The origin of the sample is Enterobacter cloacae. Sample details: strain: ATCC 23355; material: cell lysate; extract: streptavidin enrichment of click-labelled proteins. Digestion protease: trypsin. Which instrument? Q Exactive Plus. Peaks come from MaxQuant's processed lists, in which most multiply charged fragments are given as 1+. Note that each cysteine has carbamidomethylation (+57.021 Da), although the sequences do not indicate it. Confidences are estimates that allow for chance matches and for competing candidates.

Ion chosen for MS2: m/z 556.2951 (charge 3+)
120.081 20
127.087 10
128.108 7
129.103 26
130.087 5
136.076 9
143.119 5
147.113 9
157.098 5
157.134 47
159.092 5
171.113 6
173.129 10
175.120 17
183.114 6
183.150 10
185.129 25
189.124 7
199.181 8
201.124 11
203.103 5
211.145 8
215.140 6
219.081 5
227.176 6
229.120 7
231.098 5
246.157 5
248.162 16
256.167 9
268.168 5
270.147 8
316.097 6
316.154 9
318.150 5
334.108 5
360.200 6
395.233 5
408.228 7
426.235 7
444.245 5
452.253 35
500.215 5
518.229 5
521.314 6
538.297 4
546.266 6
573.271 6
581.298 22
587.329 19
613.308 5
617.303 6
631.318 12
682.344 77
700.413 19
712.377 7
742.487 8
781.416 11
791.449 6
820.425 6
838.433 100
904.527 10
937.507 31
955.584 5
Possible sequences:
- ALLN[Deamidated]SMVVGVTEGFTK | 0.95
Mods: deamidation on N4 | Formula: C74H123N17O24S | Monoisotopic mass: 1665.8648 Da | Precursor error: -0.8 ppm | Explained intensity: 70% | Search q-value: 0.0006 | From protein: Large ribosomal subunit protein uL6 (rplF, A0ABD0BZV8) | Position in protein: 70-85
Annotation:
120.081 20 imm. F
127.087 10 unknown
128.108 7 unknown
129.103 26 y1-H2O
130.087 5 y1-NH3
136.076 9 unknown
143.119 5 unknown
147.113 9 y1
157.098 5 int(VG)
157.134 47 a2
159.092 5 unknown
171.113 6 unknown
173.129 10 int(VT-CO)
175.120 17 unknown
183.114 6 int(VT-H2O)
183.150 10 unknown
185.129 25 b2
189.124 7 unknown
199.181 8 int(LL-CO)
201.124 11 int(VT)
203.103 5 int(TE-CO)
211.145 8 unknown
215.140 6 unknown
219.081 5 int(SM)
227.176 6 int(LL)
229.120 7 int(LN[Deamidated])
231.098 5 int(TE)
246.157 5 unknown
248.162 16 y2
256.167 9 int(VVG)
268.168 5 unknown
270.147 8 unknown
316.097 6 int(N[Deamidated]SM-H2O)
316.154 9 int(LN[Deamidated]S)
318.150 5 int(SMV)
334.108 5 int(N[Deamidated]SM)
360.200 6 unknown
395.233 5 y3
408.228 7 unknown
426.235 7 unknown
444.245 5 unknown
452.253 35 y4
500.215 5 unknown
518.229 5 unknown
521.314 6 unknown
538.297 4 unknown
546.266 6 unknown
573.271 6 unknown
581.298 22 y5
587.329 19 unknown
613.308 5 b6-H2O
617.303 6 unknown
631.318 12 b6
682.344 77 y6
700.413 19 unknown
712.377 7 b7-H2O
742.487 8 unknown
781.416 11 y7
791.449 6 unknown
820.425 6 y8-H2O
838.433 100 y8
904.527 10 unknown
937.507 31 y9
955.584 5 unknown